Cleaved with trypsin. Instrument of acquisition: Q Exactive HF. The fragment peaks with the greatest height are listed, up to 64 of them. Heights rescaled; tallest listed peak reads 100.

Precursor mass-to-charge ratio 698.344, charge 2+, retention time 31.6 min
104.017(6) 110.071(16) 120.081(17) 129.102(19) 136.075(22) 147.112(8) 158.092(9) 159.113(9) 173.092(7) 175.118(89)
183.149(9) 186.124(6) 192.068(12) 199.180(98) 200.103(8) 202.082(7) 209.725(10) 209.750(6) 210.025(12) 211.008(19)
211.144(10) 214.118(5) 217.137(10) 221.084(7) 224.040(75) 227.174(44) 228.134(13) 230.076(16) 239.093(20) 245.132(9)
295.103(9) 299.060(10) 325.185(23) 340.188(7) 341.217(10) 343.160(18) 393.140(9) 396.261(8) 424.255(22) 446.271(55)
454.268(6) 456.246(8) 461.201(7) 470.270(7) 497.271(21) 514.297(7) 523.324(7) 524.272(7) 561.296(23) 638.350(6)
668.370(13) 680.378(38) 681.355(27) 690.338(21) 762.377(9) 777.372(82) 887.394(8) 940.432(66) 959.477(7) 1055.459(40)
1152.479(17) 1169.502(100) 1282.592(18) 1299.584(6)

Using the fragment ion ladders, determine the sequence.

Precursor neutral mass is 1394.673 Da (m/z 698.344, charge state 2+).

In the y series, reading runs from the C-terminus and begins at water plus a proton (19.018):
y1 175.118: +156.100 = R
y ion 446.271: +271.153 = residues left unassigned
y ion 561.296: +115.025 = D
y ion 690.338: +129.042 = E
y ion 777.372: +87.034 = S
y ion 940.432: +163.060 = Y
y ion 1055.459: +115.027 = D
y ion 1169.502: +114.043 = N
y ion 1282.592: +113.090 = L/I
Spacing between the final y ion and MH+: 113.09 = L/I

The b ladder begins at 1.007 (a proton) and is read from the N-terminus:
b2 227.174: +226.167 = possibly L/I + L/I
b3 341.217: +114.043 = N
b4 456.246: +115.029 = D

Result: LLNDYSED<gap 271.153>R, incomplete where a mass is shown. Each L may be isoleucine.

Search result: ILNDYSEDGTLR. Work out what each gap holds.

The gap of 271.153 is GTL, calculated 271.153.
Calculated mass 1394.668 Da; observed 1394.673 Da.

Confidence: 99%
Explained peaks:
136.075 → Imm-Y
158.092 → y1-NH3
175.118 → y1
199.180 → a2
202.082 → int. ND-CO
227.174 → b2
228.134 → int. LN
230.076 → int. ND
341.217 → b3
343.160 → int. LND
393.140 → int. NDY
446.271 → y4
456.246 → b4
561.296 → y5
690.338 → y6
777.372 → y7
940.432 → y8
1055.459 → y9
1152.479 → y10-NH3
1169.502 → y10
1282.592 → y11